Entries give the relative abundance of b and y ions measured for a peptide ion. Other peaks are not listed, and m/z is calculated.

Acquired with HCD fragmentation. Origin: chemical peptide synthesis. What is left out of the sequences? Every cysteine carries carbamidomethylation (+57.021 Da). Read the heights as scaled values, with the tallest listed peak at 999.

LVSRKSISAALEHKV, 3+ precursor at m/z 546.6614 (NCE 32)
118.086;360 y1
213.160;418 b2
246.181;921 y2
313.187;478 y5^2+
336.214;207 b6^2+
383.240;885 y3
392.756;264 b7^2+
436.272;122 b8^2+
507.309;251 b10^2+
512.283;272 y4
584.388;185 b5
625.367;357 y5
671.420;279 b6
696.404;408 y6
696.902;522 b13^2+
713.412;999 y13^2+
760.949;132 b14^2+
762.946;431 y14^2+
767.441;329 y7
784.504;178 b7
854.473;347 y8
1255.737;163 b12

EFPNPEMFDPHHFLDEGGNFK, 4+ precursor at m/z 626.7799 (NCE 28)
147.113;90 y1
277.118;119 b2
294.181;21 y2
383.672;15 y7^2+
465.246;39 y4
466.558;318 y12^3+
488.214;24 b4
522.267;192 y5
553.923;12 y14^3+
582.278;123 y10^2+
650.807;99 y11^2+
651.310;235 y6
672.969;424 y17^3+
699.333;999 y12^2+
710.983;51 y18^3+
743.334;137 y19^3+
756.847;88 y13^2+
766.337;211 y7
830.381;161 y14^2+
879.421;70 y8
895.901;202 y15^2+
960.423;64 y16^2+
1008.949;369 y17^2+
1026.489;80 y9
1163.548;88 y10
1397.660;40 y12

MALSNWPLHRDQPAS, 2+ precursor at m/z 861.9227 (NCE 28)
177.087;14 y2
203.085;188 b2
274.140;191 y3
316.169;109 b3
402.198;15 y4
403.201;36 b4
510.765;42 y9^2+
517.244;47 b5
603.804;57 y10^2+
603.814;57 b10^2+
660.826;39 y11^2+
661.327;69 b11^2+
673.326;179 y6
703.323;104 b6
704.342;136 y12^2+
725.356;220 b12^2+
760.884;107 y13^2+
773.883;70 b13^2+
796.402;39 y14^2+
800.376;21 b7
809.401;115 b14^2+
810.385;158 y7
913.460;8 b8
923.469;73 y8
1020.522;999 y9
1050.519;37 b9
1206.601;178 y10
1206.620;178 b10
1320.644;92 y11
1321.647;93 b11
1407.676;116 y12
1449.706;82 b12

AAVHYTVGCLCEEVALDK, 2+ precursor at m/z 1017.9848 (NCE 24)
147.113;164 y1
262.140;193 y2
375.224;216 y3
379.209;553 b4
446.261;197 y4
542.272;657 b5
643.320;372 b6
742.388;325 b7
745.824;177 b13^2+
803.415;599 y7
830.877;169 b15^2+
897.413;999 y15^2+
946.948;175 y16^2+
982.466;209 y17^2+
1236.560;345 y10
1293.581;956 y11
1392.650;385 y12
1493.697;687 y13
1589.709;255 b14
1656.761;689 y14